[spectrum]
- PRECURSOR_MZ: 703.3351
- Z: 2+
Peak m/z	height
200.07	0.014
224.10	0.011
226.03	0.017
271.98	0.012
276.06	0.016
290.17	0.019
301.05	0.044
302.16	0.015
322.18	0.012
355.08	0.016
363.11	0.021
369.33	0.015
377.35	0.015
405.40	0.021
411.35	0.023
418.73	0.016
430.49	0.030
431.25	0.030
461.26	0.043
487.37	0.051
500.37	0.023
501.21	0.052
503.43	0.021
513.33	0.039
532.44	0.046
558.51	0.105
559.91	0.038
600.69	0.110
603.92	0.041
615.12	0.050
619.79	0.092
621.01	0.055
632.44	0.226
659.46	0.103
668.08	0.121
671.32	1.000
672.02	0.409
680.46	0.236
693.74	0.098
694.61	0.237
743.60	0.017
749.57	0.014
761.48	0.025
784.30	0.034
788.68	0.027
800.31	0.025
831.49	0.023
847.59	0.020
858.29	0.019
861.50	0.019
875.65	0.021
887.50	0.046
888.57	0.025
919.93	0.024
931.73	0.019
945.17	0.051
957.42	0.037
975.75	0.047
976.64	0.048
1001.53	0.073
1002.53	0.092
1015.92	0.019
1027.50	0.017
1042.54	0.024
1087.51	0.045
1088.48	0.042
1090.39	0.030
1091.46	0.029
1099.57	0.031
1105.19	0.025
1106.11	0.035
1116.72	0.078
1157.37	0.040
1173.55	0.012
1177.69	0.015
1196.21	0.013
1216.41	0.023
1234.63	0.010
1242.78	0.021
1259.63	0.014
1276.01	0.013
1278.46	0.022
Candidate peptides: {"(+42.01)-AAMDNSEIAGEKK": 0.60}
Measured neutral mass: 1404.656 Da
Peaks accounted for:
prec-H2O++	694.61
b6+	632.44
b10+	1002.53
y9+	975.75
y5+	532.44
y4+	461.26
b7+	761.48
b12-NH3+	1242.78

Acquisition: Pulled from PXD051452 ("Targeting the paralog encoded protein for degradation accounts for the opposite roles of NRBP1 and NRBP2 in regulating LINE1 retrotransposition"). Organism(s): Homo sapiens. Sample conditions: strain: MCF-7; material: cells; extract: immunoprecipitate, in-gel trypsin digest. For digestion, trypsin was used. Fragment tolerance: 0.5 m/z.